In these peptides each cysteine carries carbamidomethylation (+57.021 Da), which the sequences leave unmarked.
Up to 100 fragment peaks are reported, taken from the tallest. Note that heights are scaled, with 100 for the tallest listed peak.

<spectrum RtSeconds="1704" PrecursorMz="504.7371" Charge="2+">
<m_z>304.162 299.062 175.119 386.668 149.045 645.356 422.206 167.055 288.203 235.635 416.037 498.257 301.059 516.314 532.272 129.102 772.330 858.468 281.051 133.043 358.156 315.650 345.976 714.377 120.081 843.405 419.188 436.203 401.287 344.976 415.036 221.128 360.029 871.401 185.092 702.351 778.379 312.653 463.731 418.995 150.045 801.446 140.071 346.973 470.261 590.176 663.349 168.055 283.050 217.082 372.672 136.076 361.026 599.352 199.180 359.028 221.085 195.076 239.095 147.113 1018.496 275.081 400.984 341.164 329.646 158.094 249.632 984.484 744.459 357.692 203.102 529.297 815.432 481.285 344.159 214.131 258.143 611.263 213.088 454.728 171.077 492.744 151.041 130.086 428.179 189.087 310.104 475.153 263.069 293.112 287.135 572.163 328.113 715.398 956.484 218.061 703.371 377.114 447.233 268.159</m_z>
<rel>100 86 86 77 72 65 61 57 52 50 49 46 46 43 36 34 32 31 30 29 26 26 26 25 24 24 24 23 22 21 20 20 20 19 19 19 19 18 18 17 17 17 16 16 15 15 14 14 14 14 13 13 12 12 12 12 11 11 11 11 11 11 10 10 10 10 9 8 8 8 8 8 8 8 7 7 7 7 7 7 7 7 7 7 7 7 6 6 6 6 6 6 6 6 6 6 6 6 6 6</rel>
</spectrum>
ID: ETDM[Oxidation]DIIR
Confidence: 90%
Formula: C40H69N11O17S | Monoisotopic mass: 1007.4594 Da | Matched intensity: 16% | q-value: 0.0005 | Residues the ladder does not order: E1-T2
Peak identities: 158.094 = y1-NH3; 175.119 = y1; 203.102 = a2; 213.088 = b2-H2O; 288.203 = y2; 328.113 = b3-H2O; 401.287 = y3; 475.153 = b4-H2O; 516.314 = y4; 590.176 = b5-H2O; 599.352 = y5-CH4SO; 663.349 = y5; 714.377 = y6-CH4SO; 778.379 = y6

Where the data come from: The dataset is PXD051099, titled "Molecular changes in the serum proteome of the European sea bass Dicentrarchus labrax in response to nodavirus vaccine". Organism: Dicentrarchus labrax. Enzyme used for proteolysis: trypsin. The mass spectrometer was Orbitrap Exploris 480.